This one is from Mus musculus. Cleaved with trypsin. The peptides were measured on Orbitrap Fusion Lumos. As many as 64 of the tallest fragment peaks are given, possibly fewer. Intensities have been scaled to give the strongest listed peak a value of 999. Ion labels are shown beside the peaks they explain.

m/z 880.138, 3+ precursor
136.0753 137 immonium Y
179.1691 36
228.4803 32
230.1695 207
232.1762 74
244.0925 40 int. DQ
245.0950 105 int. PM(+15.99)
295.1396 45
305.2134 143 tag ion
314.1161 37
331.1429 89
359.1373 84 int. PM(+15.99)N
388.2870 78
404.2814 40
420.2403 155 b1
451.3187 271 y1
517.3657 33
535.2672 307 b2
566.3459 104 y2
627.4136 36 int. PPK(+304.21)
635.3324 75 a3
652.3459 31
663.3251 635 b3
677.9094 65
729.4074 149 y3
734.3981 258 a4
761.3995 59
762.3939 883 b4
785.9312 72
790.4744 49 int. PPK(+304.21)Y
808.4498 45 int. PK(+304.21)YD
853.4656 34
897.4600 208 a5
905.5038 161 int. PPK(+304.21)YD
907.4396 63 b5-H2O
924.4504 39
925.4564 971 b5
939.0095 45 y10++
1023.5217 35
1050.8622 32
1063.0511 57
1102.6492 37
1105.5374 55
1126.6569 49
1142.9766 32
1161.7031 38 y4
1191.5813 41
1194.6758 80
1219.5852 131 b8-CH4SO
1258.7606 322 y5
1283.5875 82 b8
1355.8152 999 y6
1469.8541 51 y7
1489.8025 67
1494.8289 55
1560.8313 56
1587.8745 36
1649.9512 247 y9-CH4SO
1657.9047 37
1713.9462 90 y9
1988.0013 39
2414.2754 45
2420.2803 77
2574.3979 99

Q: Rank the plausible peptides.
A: (+304.21)-DDQVYPM(+15.99)NPPK(+304.21)YDK(+304.21) (0.99)

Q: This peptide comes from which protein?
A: Myosin-1 (Myh1, Q5SX40), residues 74 to 87.

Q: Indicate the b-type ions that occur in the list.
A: b1, b2, b3, b4, b5 and b8.

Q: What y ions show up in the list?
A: y1, y2, y3, y4, y5, y6, y7, y9 and y10.

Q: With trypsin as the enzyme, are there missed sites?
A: 1 (after K11).